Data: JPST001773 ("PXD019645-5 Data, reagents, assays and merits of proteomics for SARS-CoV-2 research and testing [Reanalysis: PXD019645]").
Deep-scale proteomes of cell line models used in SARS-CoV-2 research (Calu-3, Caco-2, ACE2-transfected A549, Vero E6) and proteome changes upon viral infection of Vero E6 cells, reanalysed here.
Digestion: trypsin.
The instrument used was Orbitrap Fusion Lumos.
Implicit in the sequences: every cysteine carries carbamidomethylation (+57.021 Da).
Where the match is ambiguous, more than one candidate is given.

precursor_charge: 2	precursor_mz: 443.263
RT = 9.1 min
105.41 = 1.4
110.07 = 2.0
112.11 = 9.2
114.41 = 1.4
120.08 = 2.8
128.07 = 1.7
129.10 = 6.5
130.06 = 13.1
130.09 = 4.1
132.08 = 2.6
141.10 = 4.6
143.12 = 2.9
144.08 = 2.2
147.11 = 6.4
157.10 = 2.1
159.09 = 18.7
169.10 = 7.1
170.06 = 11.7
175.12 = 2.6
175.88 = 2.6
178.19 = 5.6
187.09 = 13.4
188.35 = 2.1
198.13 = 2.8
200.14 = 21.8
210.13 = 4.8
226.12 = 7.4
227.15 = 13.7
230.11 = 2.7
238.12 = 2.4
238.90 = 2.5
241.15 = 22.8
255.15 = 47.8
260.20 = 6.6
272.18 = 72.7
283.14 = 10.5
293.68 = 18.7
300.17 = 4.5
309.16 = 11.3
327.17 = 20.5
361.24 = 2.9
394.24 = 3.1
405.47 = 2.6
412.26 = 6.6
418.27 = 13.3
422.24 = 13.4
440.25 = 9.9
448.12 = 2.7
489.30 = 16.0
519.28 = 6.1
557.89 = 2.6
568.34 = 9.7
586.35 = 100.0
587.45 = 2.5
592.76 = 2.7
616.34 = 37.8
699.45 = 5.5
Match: WLPAGTLK, 99%
Chemical formula: C43H68N10O10
Monoisotopic mass: 884.5120 Da
Intensity explained: 53%
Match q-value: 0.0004
Ions assigned: 586.35 = y6 | 272.18 = a2 | 327.17 = internal PAGT | 159.09 = Imm-W | 293.68 = y6(2+) | 489.30 = y5 | 418.27 = y4 | 440.25 = internal PAGTL | 568.34 = y6-18 | 226.12 = internal PAG | 169.10 = internal PA | 260.20 = y2 | 129.10 = y1-18 | 147.11 = y1 | 699.45 = y7 | 141.10 = internal PA-28 | 300.17 = b2 | 130.09 = y1-17 | 361.24 = y3 | 230.11 = internal AGT